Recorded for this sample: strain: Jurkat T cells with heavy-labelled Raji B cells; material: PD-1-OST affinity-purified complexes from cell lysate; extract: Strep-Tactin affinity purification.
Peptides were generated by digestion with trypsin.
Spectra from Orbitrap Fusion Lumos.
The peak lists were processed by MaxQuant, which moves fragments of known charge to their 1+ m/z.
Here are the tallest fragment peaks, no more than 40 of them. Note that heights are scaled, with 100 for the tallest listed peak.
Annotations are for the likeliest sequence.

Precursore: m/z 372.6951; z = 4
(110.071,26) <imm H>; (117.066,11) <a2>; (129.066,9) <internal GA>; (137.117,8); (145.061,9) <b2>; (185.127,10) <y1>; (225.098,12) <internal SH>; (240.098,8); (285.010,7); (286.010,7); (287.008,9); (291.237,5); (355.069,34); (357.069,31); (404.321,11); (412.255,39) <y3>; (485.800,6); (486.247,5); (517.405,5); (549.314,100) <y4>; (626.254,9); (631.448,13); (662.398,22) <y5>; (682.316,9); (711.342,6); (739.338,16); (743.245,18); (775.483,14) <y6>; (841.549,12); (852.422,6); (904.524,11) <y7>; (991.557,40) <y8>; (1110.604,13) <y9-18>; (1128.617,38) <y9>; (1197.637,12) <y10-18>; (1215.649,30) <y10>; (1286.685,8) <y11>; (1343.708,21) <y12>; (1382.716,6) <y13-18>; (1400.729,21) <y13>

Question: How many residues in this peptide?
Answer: It contains 14 residues.

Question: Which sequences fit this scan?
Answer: SGGASHSELIHNLR[Label:13C(6)15N(4)] (99%)

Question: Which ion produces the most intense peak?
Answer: The peak at m/z 549.314 is y4: the last 4 residues (HNLR), charge 1+.

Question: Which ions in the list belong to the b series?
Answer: b2.

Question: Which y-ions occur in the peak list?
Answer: y1, y3, y4, y5, y6, y7, y8, y9, y10, y11, y12 and y13.

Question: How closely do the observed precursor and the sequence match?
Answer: theoretical_mz=372.6952; error=-0.2 ppm.